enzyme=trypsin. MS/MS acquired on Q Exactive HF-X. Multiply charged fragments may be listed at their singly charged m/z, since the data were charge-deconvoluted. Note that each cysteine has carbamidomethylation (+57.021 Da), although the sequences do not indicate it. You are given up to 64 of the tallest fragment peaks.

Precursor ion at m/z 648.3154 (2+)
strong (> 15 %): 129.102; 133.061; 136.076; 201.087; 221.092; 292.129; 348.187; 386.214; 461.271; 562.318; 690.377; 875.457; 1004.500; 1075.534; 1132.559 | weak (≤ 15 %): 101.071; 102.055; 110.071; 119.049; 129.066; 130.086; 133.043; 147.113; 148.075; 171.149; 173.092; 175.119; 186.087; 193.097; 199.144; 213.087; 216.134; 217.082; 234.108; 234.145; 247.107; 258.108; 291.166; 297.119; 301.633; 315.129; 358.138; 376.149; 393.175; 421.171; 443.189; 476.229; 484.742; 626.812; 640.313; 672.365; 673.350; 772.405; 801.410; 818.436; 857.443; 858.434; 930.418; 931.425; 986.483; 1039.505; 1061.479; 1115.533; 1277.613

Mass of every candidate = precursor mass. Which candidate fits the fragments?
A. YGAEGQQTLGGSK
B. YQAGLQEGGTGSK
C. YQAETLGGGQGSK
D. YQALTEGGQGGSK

YGAEGQQTLGGSK, listed as A. Matching the b and y ions to the spectrum gives 15 for A, 6 for B, 6 for C and 7 for D.

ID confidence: confident
Fragment assignments: 147.113 y1, 234.145 y2, 291.166 y3, 348.187 y4, 461.271 y5, 562.318 y6, 690.377 y7, 818.436 y8, 875.457 y9, 1004.500 y10, 1075.534 y11, 1132.559 y12, 221.092 b2, 292.129 b3, 421.171 b4, 129.102 y1-H2O, 130.086 y1-NH3, 216.134 y2-H2O, 672.365 y7-H2O, 673.350 y7-NH3, 801.410 y8-NH3, 857.443 y9-H2O, 858.434 y9-NH3, 986.483 y10-H2O, 1115.533 y12-NH3, 193.097 a2, 393.175 a4, 129.066 GA internal, 173.092 AE-CO internal, 186.087 GQ internal, 201.087 AE internal, 258.108 GAE internal, 297.119 EGQ-H2O internal, 315.129 EGQ internal, 443.189 EGQQ internal, 101.071 imm(Q), 102.055 imm(E), 136.076 imm(Y)